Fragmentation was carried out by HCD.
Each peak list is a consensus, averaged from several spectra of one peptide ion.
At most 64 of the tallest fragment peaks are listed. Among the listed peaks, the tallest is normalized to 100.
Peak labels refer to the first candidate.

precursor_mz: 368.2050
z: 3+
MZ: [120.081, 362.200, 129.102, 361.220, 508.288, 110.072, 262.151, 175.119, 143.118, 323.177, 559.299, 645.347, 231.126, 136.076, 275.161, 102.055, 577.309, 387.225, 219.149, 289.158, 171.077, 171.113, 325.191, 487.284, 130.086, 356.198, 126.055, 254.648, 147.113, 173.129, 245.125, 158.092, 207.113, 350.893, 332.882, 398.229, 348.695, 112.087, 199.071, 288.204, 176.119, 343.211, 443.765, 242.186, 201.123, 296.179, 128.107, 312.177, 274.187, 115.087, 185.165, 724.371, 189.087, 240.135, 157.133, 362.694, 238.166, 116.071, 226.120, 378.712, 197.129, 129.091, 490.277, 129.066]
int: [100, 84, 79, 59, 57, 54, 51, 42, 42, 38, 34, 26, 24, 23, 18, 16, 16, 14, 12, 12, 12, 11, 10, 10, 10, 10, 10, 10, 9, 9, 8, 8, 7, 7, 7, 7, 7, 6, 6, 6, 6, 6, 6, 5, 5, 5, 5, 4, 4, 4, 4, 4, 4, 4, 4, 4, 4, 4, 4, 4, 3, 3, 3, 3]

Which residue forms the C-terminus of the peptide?
That is arginine (R).

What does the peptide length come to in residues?
Its length is 9 residues.

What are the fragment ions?
175.119 y1; 262.151 y2; 361.220 y3; 508.288 y4; 254.648 y4^2; 645.347 y5; 323.177 y5^2; 387.225 y6^2; 443.765 y7^2; 296.179 y7^3; 487.284 y8^2; 325.191 y8^3; 158.092 y1-NH3; 245.125 y2-NH3; 343.211 y3-H2O; 490.277 y4-H2O; 378.712 y6-NH3^2; 199.071 b2-H2O; 577.309 b5-H2O; 289.158 b5-H2O^2; 724.371 b6-H2O; 362.694 b6-H2O^2; 102.055 a1; 189.087 a2; 362.200 parent-H2O^3; 173.129 internal-SL-CO; 201.123 internal-SL; 242.186 internal-LK; 110.072 Imm-H; 112.087 Imm-R-NH3; 120.081 Imm-F; 176.119 y1+i

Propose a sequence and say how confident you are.
- ESLKHFVSR (confidence 99%)